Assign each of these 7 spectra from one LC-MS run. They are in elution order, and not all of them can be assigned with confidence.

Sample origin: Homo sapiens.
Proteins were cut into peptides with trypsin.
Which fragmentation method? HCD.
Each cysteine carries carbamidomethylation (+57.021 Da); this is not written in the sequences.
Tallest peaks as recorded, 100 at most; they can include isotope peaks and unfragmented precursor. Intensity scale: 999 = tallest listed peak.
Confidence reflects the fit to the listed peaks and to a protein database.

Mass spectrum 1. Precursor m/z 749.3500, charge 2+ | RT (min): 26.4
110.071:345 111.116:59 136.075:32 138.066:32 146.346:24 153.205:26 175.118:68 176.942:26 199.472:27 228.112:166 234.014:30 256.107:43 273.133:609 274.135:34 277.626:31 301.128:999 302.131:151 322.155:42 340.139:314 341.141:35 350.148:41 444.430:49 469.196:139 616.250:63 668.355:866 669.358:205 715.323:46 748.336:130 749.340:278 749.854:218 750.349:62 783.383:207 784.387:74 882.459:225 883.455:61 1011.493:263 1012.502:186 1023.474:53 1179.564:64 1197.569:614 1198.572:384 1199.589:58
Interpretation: HYWEVDGGHNKR - firm, 99%
Mods: none; Intensity explained: 77%; Bond coverage: 6 of 11; Source protein: Butyrophilin-like protein 8 (BTNL8, Q6UX41); Species: Homo sapiens
Ions assigned:
| m/z | ion |
|---|---|
| 301.13 | b2 |
| 668.36 | y6 |
| 1197.57 | y10 |
| 273.13 | a2 |
| 1198.57 | y10 isotope |
| 110.07 | imm(H) |
| 1011.49 | y9 |
| 882.46 | y8 |
| 783.38 | y7 |
| 669.36 | y6 isotope |
| 1012.50 | y9 isotope |
| 302.13 | b2 isotope |
| 469.20 | b3-H2O |
| 784.39 | y7 isotope |
| 175.12 | y1 |
| 1179.56 | y10-H2O |
| 616.25 | b4 |
| 883.46 | y8 isotope |
| 715.32 | b5 |
| 322.16 | internal YW-CO |
| 350.15 | internal YW |
| 274.14 | a2 isotope |
| 136.08 | imm(Y) |

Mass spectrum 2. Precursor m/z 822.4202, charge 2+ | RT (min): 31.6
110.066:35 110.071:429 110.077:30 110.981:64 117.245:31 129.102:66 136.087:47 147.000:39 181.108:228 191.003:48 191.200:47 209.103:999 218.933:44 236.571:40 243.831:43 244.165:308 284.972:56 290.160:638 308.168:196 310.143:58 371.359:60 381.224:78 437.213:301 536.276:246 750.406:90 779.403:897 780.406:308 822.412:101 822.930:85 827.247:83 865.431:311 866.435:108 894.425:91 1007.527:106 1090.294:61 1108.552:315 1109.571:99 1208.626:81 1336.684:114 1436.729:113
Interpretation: HAVEVTLDPETAHPK - firm, 99%
Mods: none; Intensity explained: 82%; Bond coverage: 9 of 14
Ions assigned:
| m/z | ion |
|---|---|
| 209.10 | b2 |
| 779.40 | y7 |
| 290.16 | b3-H2O |
| 110.07 | imm(H) |
| 1108.55 | y10 |
| 865.43 | b8 |
| 780.41 | y7 isotope |
| 244.17 | y2 |
| 437.21 | b4 |
| 536.28 | b5 |
| 181.11 | a2 |
| 308.17 | b3 |
| 1336.68 | y12 |
| 866.44 | b8 isotope |
| 1007.53 | y9 |
| 894.43 | y8 |
| 750.41 | b7 |
| 381.22 | y3 |
| 129.10 | y1-H2O |

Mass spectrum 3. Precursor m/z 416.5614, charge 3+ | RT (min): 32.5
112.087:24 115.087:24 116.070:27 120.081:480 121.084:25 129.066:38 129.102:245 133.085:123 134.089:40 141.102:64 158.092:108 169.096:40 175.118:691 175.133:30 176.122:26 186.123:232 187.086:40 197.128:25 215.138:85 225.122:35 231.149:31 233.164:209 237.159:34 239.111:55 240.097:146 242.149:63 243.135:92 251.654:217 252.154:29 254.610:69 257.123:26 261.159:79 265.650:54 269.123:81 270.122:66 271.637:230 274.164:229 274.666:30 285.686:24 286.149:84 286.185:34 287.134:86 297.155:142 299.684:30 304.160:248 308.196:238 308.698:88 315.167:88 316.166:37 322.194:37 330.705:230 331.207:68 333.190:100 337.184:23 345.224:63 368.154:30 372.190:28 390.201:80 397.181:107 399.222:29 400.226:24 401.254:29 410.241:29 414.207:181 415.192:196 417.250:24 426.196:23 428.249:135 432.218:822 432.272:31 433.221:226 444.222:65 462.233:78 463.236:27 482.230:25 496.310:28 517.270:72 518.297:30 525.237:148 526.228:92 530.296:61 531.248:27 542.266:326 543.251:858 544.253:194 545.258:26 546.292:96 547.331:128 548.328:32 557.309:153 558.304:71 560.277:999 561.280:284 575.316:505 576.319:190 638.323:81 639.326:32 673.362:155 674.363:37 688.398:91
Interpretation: GKELFIQQER - firm, 99%
Mods: none; Intensity explained: 67%; Bond coverage: 8 of 9; Source protein: Leucyl-cystinyl aminopeptidase (LNPEP, Q9UIQ6); Species: Homo sapiens
Ions assigned:
| m/z | ion |
|---|---|
| 560.28 | y4 |
| 543.25 | y4-NH3 |
| 432.22 | y3 |
| 175.12 | y1 |
| 575.32 | b5 |
| 120.08 | imm(F) |
| 542.27 | y4-H2O |
| 561.28 | y4 isotope |
| 304.16 | y2 |
| 186.12 | b2 |
| 271.64 | y4-H2O++ |
| 433.22 | y3 isotope |
| 233.16 | internal LF-CO |
| 544.25 | y4-NH3 isotope |
| 576.32 | b5 isotope |
| 414.21 | y3-H2O |
| 673.36 | y5 |
| 557.31 | b5-H2O |
| 297.16 | b3-H2O |
| 428.25 | b4 |
| 158.09 | y1-NH3 |
| 243.14 | internal EL |
| 688.40 | b6 |
| 315.17 | b3 |
| 287.13 | y2-NH3 |
| 215.14 | internal EL-CO |
| 286.15 | y2-H2O |
| 390.20 | internal ELF |
| 261.16 | internal LF |
| 242.15 | internal IQ |
| 169.10 | b2-NH3 |
| 674.36 | y5 isotope |
| 225.12 | internal EL-H2O |
| 518.30 | internal KELF |
| 410.24 | b4-H2O |
| 372.19 | internal ELF-H2O |
| 545.26 | y4-NH3 2nd isotope |
| 257.12 | internal QQ |
| 176.12 | y1 isotope |
| 121.08 | imm(F) isotope |
| 112.09 | imm(R-NH3) |
| 337.18 | y5++ |

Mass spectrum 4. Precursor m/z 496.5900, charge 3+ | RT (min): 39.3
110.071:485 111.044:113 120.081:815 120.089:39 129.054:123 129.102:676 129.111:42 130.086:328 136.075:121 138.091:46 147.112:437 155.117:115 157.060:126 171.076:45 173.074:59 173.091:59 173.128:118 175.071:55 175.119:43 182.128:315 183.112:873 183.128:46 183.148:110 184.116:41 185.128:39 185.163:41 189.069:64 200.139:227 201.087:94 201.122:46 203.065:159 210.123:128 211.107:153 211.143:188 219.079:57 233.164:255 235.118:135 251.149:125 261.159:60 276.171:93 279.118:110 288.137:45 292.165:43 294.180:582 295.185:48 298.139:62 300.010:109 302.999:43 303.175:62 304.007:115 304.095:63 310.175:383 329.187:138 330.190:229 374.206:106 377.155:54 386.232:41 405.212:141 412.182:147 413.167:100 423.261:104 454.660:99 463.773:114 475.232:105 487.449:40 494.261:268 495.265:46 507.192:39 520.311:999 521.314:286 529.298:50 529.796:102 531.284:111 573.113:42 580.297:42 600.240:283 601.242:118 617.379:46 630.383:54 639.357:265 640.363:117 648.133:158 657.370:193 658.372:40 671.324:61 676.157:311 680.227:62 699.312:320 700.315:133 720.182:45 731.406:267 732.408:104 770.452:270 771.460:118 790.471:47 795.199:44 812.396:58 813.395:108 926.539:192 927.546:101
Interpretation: QVSDMGVIHPLYK isolated at M+1 - good, 90%
Mods: none; Intensity explained: 47%; Bond coverage: 8 of 12; Source protein: Beta-sarcoglycan (SGCB, Q16585); Species: Homo sapiens
Ions assigned:
| m/z | ion |
|---|---|
| 520.31 | y4 |
| 129.10 | y1-H2O |
| 110.07 | imm(H) |
| 147.11 | y1 |
| 310.18 | y2 |
| 130.09 | y1-NH3 |
| 699.31 | b7-H2O |
| 521.31 | y4 isotope |
| 600.24 | b6-H2O |
| 770.45 | y6 |
| 200.14 | a2 |
| 657.37 | y5 |
| 926.54 | y8 |
| 211.11 | b2-NH3 |
| 412.18 | b4-H2O |
| 329.19 | y5++ |
| 700.32 | b7-H2O isotope |
| 210.12 | b2-H2O |
| 136.08 | imm(Y) |
| 601.24 | b6-H2O isotope |
| 771.46 | y6 isotope |
| 463.77 | y8++ |
| 813.40 | b8-NH3 |
| 374.21 | internal PLY |
| 475.23 | b9-H2O++ |
| 423.26 | y3 |
| 529.80 | y9++ isotope |
| 927.55 | y8 isotope |
| 413.17 | b4-NH3 |
| 304.10 | internal DMG |
| 298.14 | b3-NH3 |
| 812.40 | b8-H2O |
| 529.30 | y9++ |
| 288.14 | internal MGV |
| 292.17 | y2-H2O |
| 580.30 | b11-H2O++ |
| 658.37 | y5 isotope |

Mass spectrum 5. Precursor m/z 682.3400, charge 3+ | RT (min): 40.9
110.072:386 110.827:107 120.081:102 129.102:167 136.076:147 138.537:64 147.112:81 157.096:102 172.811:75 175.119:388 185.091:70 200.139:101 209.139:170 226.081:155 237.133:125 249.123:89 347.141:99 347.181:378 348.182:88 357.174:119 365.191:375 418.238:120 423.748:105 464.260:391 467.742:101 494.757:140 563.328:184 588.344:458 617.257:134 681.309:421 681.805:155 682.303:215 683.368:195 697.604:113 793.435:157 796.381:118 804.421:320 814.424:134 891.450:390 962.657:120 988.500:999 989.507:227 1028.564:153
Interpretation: NLHVVFTMN[Deamidated]PSSEGLKDR - good, 95%
Mods: deamidation on N9; Intensity explained: 66%; Bond coverage: 9 of 17; Source protein: Cytoplasmic dynein 1 heavy chain 1 (DYNC1H1, Q14204); Species: Homo sapiens
Ions assigned:
| m/z | ion |
|---|---|
| 988.50 | y9 |
| 588.34 | y5 |
| 464.26 | b4 |
| 891.45 | y8 |
| 175.12 | y1 |
| 110.07 | imm(H) |
| 347.18 | b3-H2O |
| 365.19 | b3 |
| 804.42 | y7 |
| 989.51 | y9 isotope |
| 563.33 | b5 |
| 209.14 | internal HV-CO |
| 793.44 | b7-H2O |
| 494.76 | y9++ |
| 237.13 | internal HV |
| 418.24 | y3 |
| 120.08 | imm(F) |
| 157.10 | internal PS-CO |
| 200.14 | a2 |
| 249.12 | internal FT |
| 348.18 | b3-H2O isotope |
| 185.09 | internal PS |

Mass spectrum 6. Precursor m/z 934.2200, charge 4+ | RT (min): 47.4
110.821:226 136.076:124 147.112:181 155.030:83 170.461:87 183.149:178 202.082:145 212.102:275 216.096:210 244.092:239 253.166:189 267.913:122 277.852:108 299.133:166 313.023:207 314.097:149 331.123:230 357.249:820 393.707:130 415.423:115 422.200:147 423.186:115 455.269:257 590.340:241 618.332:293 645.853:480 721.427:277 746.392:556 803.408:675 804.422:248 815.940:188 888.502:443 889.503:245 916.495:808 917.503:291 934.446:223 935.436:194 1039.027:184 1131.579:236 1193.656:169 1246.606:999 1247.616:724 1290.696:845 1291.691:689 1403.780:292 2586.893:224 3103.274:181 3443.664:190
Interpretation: LRGQYQGLSQDPNSLSNLDQDLPNNMIHQVPIK isolated at M+1 - speculative, 35% or LRGQYQGLSQDPNSLSN[Deamidated]LDQDLPNNMIHQVPIK - speculative, 35% or LRGQYQGLSQDPNSLSNLDQ[Deamidated]DLPNNMIHQVPIK - speculative, 15% or another sequence or form - speculative, 15%
Source protein: UDP-glucose:glycoprotein glucosyltransferase 1 (UGGT1, Q9NYU2); Species: Homo sapiens
Ions assigned for the leading candidate:
| m/z | ion |
|---|---|
| 1246.61 | b11 |
| 1290.70 | y11 |
| 357.25 | y3 |
| 916.50 | b8 |
| 1247.62 | b11 isotope |
| 1291.69 | y11 isotope |
| 803.41 | b7 |
| 746.39 | b6 |
| 645.85 | y11++ |
| 888.50 | a8 |
| 618.33 | b5 |
| 1403.78 | y12 |
| 917.50 | b8 isotope |
| 721.43 | y6 |
| 212.10 | internal PN |
| 455.27 | b4 |
| 889.50 | a8 isotope |
| 590.34 | a5 |
| 244.09 | internal QD |
| 1131.58 | b10 |
| 331.12 | internal SQD |
| 216.10 | internal SQ |
| 253.17 | b2-NH3 |
| 147.11 | y1 |
| 1193.66 | y10 |
| 299.13 | internal PNS |
| 202.08 | internal NS |
| 136.08 | imm(Y) |

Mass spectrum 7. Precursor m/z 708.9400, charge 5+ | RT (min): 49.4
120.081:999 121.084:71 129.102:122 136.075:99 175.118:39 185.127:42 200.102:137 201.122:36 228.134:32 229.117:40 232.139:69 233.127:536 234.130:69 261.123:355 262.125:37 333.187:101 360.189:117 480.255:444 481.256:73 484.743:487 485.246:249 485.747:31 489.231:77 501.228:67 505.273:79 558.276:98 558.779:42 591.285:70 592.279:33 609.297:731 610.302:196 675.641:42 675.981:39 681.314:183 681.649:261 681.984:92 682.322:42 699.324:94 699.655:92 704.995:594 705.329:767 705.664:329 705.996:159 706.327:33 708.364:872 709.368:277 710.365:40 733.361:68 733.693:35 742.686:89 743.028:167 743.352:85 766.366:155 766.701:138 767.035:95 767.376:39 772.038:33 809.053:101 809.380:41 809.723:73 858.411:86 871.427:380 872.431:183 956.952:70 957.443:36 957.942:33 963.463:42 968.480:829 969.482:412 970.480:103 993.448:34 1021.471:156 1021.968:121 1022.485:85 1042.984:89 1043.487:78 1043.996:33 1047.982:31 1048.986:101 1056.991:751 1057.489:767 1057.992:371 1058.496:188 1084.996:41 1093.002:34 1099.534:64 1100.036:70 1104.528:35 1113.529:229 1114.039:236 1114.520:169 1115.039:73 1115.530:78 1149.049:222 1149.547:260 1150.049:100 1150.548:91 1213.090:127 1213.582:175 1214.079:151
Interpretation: KQEDDRDGLLAEREQEEAIAQFPYVEFTGR isolated at M+1 - fair, 65% or KQEDDRDGLLAEREQEEAIAQ[Deamidated]FPYVEFTGR - speculative, 20%
Source protein: Transmembrane protein 106C (TMEM106C, Q9BVX2); Species: Homo sapiens
Ions assigned for the leading candidate:
| m/z | ion |
|---|---|
| 120.08 | b2-H2O++ |
| 968.48 | y8 |
| 1057.49 | b18++ isotope |
| 705.33 | b18+++ isotope |
| 1056.99 | b18++ |
| 609.30 | y5 |
| 705.00 | b18+++ |
| 233.13 | internal PY-CO |
| 484.74 | y8++ |
| 480.26 | y4 |
| 969.48 | y8 isotope |
| 871.43 | y7 |
| 1057.99 | b18++ 2nd isotope |
| 261.12 | internal PY |
| 705.66 | b18+++ 2nd isotope |
| 681.65 | b17+++ isotope |
| 1149.55 | b20++ isotope |
| 485.25 | y8++ isotope |
| 1114.04 | b19++ isotope |
| 1113.53 | b19++ |
| 1149.05 | b20++ |
| 610.30 | y5 isotope |
| 1058.50 | b18++ 3rd isotope |
| 681.31 | b17+++ |
| 872.43 | y7 isotope |
| 1213.58 | b21++ isotope |
| 706.00 | b18+++ 3rd isotope |
| 1021.47 | b17++ |
| 766.37 | b20+++ |
| 1214.08 | b21++ 2nd isotope |
| 766.70 | b20+++ isotope |
| 200.10 | internal AQ |
| 1213.09 | b21++ |
| 1021.97 | b17++ isotope |
| 360.19 | internal PYV |
| 970.48 | y8 2nd isotope |
| 809.05 | b21+++ |
| 333.19 | y3 |
| 1150.05 | b20++ 2nd isotope |
| 136.08 | imm(Y) |
| 558.28 | y9++ |
| 767.04 | b20+++ 2nd isotope |
| 681.98 | b17+++ 2nd isotope |
| 1150.55 | b20++ 3rd isotope |
| 742.69 | b19+++ |
| 489.23 | internal PYVE |
| 481.26 | y4 isotope |
| 956.95 | b16++ |
| 591.29 | y5-H2O |
| 232.14 | y2 |
| 234.13 | internal PY-CO isotope |
| 501.23 | b4 |
| 558.78 | y9++ isotope |
| 185.13 | internal LA |
| 682.32 | b17+++ 3rd isotope |
| 809.38 | b21+++ isotope |
| 229.12 | internal VE |
| 175.12 | y1 |
| 767.38 | b20+++ 3rd isotope |
| 262.13 | internal PY isotope |
| 201.12 | internal VE-CO |
| 1104.53 | b19-H2O++ |
| 485.75 | y8++ 2nd isotope |
| 1047.98 | b18-H2O++ |